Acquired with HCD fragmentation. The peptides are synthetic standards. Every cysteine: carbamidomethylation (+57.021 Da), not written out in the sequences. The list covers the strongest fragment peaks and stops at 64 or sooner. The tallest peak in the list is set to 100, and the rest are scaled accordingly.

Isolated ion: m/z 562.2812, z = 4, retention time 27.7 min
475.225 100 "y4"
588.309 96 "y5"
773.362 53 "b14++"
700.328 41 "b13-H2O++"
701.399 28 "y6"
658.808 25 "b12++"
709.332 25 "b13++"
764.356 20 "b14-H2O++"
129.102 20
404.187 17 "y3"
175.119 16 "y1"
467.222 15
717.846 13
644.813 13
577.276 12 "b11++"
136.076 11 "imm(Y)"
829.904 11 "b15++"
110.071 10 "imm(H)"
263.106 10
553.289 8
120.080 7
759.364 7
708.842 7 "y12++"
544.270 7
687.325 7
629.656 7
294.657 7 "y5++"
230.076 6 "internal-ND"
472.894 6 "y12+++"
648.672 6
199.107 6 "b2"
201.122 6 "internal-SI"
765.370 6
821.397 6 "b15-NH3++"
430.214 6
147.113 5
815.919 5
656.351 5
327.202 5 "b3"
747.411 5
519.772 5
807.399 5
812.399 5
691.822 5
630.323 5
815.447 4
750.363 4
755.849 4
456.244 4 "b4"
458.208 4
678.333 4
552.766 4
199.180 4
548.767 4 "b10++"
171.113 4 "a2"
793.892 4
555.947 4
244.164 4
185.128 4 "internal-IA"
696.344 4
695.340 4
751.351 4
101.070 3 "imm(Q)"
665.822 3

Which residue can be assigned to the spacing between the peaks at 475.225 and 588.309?
Observed 113.084, residue mass 113.084, matched to leucine or isoleucine (L/I).

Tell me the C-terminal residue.
R (arginine).

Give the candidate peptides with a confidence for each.
PTKESISSHEGYTQIIANDR
Conf.: 0.99

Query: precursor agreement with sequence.
m/z (calc) = 562.2816; error = -0.8 ppm.

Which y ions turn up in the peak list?
y1, y3, y4, y5, y6 and y12.